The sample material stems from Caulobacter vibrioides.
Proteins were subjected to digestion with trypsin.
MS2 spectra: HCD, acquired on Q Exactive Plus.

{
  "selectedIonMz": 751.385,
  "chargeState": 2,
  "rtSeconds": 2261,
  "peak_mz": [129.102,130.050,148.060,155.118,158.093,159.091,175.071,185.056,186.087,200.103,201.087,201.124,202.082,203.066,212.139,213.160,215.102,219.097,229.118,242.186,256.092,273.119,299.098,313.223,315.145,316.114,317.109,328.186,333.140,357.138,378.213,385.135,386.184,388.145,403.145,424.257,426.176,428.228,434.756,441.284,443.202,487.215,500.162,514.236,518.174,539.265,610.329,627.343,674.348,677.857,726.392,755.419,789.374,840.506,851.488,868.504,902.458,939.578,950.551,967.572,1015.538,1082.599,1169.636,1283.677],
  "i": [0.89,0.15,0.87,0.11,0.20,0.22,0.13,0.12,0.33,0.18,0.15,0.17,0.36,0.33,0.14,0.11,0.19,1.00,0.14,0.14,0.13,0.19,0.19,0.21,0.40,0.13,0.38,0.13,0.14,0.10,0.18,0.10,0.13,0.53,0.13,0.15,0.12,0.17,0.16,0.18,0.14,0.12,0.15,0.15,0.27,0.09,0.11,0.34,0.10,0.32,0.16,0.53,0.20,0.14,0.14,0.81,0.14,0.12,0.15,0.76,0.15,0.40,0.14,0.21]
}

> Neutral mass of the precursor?
1500.755 Da, where the mass equals 2 times (m/z − 1.00728).

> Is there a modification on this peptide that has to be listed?
No, none to report.

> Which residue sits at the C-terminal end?
E (glutamate).

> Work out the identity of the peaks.
148.060 y1 +E, 219.097 y2 +A, 333.140 y3 +N, 242.186 b2 +KI, 313.223 b3 +A, 441.284 b4 +Q, 755.419 b6 +WQ, 378.213 b6^2, 868.504 b7 +L, 434.756 b7^2, 967.572 b8 +V, 1082.599 b9 +D, 1169.636 b10 +S, 1283.677 b11 +N, 677.857 b12^2 +A, 130.050 y1-H2O, 201.087 y2-H2O, 316.114 y3-NH3, 403.145 y4-NH3, 518.174 y5-NH3, 424.257 b4-NH3, 610.329 b5-NH3, 950.551 b8-NH3, 840.506 a7, 939.578 a8, 158.093 int NA-CO, 175.071 int DS-CO, 185.056 int DS-H2O, 186.087 int NA, 200.103 int AQ, 202.082 int SN, 203.066 int DS, 213.160 int LV, 215.102 int VD, 273.119 int SNA, 299.098 int DSN-H2O, 315.145 int QW, 317.109 int DSN, 328.186 int LVD, 386.184 int AQW, 388.145 int DSNA, 428.228 int WQL, 443.202 int QWQ, 159.091 W immonium

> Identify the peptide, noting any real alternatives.
KIAQWQLVDSNAE, 99%

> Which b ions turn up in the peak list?
b2, b3, b4, b6, b7, b8, b9, b10, b11 and b12.

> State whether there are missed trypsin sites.
1: after K1.

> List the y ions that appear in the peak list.
y1, y2 and y3.